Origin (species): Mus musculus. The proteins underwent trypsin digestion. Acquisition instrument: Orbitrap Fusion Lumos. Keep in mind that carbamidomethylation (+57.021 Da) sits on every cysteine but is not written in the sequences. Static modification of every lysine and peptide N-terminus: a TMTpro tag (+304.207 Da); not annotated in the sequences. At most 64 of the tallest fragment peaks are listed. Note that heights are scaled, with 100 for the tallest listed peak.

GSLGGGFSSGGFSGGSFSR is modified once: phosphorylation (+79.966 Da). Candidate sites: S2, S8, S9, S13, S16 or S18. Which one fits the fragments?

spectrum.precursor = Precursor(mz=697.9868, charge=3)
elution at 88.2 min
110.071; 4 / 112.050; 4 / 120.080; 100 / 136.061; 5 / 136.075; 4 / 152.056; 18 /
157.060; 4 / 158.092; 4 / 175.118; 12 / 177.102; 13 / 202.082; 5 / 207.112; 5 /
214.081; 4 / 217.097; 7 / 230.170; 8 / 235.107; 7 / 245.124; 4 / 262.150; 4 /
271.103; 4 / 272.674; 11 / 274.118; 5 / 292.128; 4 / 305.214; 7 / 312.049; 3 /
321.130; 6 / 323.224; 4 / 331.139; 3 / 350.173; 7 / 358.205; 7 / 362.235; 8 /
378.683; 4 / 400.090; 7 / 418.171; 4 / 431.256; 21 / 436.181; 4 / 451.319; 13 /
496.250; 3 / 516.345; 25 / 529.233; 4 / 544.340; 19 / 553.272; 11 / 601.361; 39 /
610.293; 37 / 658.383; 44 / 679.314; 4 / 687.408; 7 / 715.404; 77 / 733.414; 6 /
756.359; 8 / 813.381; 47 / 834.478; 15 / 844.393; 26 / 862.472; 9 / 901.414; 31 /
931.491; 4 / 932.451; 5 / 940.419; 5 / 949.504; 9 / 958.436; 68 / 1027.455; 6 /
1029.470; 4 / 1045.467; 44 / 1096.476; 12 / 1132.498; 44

Fits S2, not S8: b5 at 756.359, b6 at 813.381 and y12 at 1132.498. Agreement with b6 at 813.381, y11 at 1045.467 and y12 at 1132.498 is found for S2 but not for S9. Supporting ion data: b6 at 813.381, y10 at 958.436 and y11 at 1045.467. Fit: S2, not S13. S2 carries the modification: GS(+79.97)LGGGFSSGGFSGGSFSR.

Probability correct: 99%
Annotated peaks: 175.12 is y1, 262.15 is y2, 496.25 is y4, 553.27 is y5, 610.29 is y6, 844.39 is y8, 901.41 is y9, 958.44 is y10, 1045.47 is y11, 1132.50 is y12, 362.24 is b1, 529.23 is b2, 756.36 is b5, 813.38 is b6, 158.09 is y1-NH3, 245.12 is y2-NH3, 679.31 is y7-H2O, 940.42 is y10-H2O, 1027.46 is y11-H2O, 431.26 is b2-H3PO4, 544.34 is b3-H3PO4, 601.36 is b4-H3PO4, 658.38 is b5-H3PO4, 715.40 is b6-H3PO4, 862.47 is b7-H3PO4, 949.50 is b8-H3PO4, 1029.47 is b8-H2O, 202.08 is internal SGG, 207.11 is internal FS-CO, 217.10 is internal FS-H2O, 235.11 is internal FS, 274.12 is internal GFS-H2O, 292.13 is internal GFS, 120.08 is immonium F, 305.21 is whole tag